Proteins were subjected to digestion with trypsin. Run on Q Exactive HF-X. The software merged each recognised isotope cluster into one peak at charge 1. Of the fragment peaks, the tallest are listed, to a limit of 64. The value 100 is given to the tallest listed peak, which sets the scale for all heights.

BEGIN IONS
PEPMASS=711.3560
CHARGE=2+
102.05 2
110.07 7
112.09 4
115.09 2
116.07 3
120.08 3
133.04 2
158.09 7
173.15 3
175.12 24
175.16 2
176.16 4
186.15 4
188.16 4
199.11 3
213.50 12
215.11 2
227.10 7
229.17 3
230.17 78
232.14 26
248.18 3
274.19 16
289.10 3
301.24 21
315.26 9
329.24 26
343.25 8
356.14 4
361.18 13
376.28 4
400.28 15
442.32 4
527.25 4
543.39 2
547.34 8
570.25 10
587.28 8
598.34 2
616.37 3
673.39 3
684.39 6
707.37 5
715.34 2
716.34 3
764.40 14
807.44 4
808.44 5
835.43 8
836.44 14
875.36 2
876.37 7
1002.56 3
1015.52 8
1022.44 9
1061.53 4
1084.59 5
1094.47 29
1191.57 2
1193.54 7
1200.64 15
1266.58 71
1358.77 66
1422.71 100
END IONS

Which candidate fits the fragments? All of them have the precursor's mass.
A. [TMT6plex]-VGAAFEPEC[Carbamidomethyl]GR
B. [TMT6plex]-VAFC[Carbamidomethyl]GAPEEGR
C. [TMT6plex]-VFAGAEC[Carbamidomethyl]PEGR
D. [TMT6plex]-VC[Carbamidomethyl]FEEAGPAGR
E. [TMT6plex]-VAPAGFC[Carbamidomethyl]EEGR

Chosen: B ([TMT6plex]-VAFC[Carbamidomethyl]GAPEEGR). The counts of b and y ions that match are 3 for A, 14 for B, 7 for C, 3 for D and 7 for E.

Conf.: 99%
Identified fragments: [(102.05, "imm(E)"), (112.09, "imm(R-NH3)"), (120.08, "imm(F)"), (133.04, "imm(C(cam))"), (158.09, "y1-NH3"), (175.12, "y1"), (215.11, "y2-NH3"), (230.17, "tag ion"), (232.14, "y2"), (289.10, "internal C[Carbamidomethyl]GA"), (301.24, "a1"), (329.24, "b1"), (356.14, "internal PEE"), (361.18, "y3"), (400.28, "b2"), (547.34, "b3"), (570.25, "y5-NH3"), (587.28, "y5"), (707.37, "b4"), (715.34, "y7"), (764.40, "b5"), (807.44, "a6"), (835.43, "b6"), (875.36, "y8"), (1022.44, "y9"), (1061.53, "b8")]